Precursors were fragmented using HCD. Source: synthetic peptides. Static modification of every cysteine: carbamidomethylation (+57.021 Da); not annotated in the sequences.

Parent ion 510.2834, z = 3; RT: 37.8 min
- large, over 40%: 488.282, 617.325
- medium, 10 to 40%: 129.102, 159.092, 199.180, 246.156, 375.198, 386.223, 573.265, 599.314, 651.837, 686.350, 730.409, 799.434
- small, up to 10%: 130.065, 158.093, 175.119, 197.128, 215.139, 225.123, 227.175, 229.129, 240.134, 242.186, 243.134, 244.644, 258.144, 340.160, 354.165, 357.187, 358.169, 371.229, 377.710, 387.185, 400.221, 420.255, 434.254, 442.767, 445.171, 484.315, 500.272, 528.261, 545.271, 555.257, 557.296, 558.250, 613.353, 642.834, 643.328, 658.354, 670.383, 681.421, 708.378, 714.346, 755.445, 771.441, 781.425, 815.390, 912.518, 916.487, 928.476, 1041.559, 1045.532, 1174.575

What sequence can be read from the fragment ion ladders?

Charge 3+ and m/z 510.2834 put the neutral mass of the precursor at 1527.828 Da.

Start at 19.018 (water plus a proton) and follow the y series from the C-terminus:
y1 175.119: +156.101 = R
y2 246.156: +71.037 = A
y3 375.198: +129.042 = E
y4 488.282: +113.084 = L/I
y5 617.325: +129.043 = E
y6 730.409: +113.084 = L/I
y7 916.487: +186.078 = W
y8 1045.532: +129.045 = E
y9 1174.575: +129.043 = E
Between the last y ion and the whole peptide (MH+): 354.26 = an open gap

b series read N-terminus first; origin at a proton (1.007):
b2 227.175: +226.168 = maybe L/I + L/I
b4 484.315: +257.140 = perhaps E + K, or R + T (order unknown)
b5 613.353: +129.038 = E
b6 799.434: +186.081 = W
b7 912.518: +113.084 = L/I
b8 1041.559: +129.041 = E

Across the two ladders, b 227.175 to the complement of y 1174.575: 128.09 = K

These steps get as far as {226.168}KEEWLELEAR, leaving the gaps open. Leu and Ile weigh the same, so both are written L.

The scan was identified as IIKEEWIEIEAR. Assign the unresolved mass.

II weighs 226.168, for the gap of 226.168.
The whole peptide comes to 1527.830 Da, against 1527.828 measured.

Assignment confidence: 99%
Peaks accounted for: 175.119 [y(1)]; 246.156 [y(2)]; 375.198 [y(3)]; 488.282 [y(4)]; 244.644 [y(4)^2]; 617.325 [y(5)]; 730.409 [y(6)]; 916.487 [y(7)]; 1045.532 [y(8)]; 1174.575 [y(9)]; 651.837 [y(10)^2]; 708.378 [y(11)^2]; 227.175 [b(2)]; 484.315 [b(4)]; 613.353 [b(5)]; 799.434 [b(6)]; 400.221 [b(6)^2]; 912.518 [b(7)]; 1041.559 [b(8)]; 158.093 [y(1)-NH3]; 229.129 [y(2)-NH3]; 357.187 [y(3)-H2O]; 358.169 [y(3)-NH3]; 599.314 [y(5)-H2O]; 642.834 [y(10)-H2O^2]; 643.328 [y(10)-NH3^2]; 781.425 [b(6)-H2O]; 199.180 [a(2)]; 771.441 [a(6)]; 215.139 [internal-IE-CO]; 225.123 [internal-IE-H2O]; 240.134 [internal-KE-H2O]; 242.186 [internal-IK]; 243.134 [internal-IE]; 258.144 [internal-KE]; 371.229 [internal-IKE]; 387.185 [internal-KEE]; 445.171 [internal-EEW]; 500.272 [internal-IKEE]; 573.265 [internal-KEEW]; 159.092 [immonium W]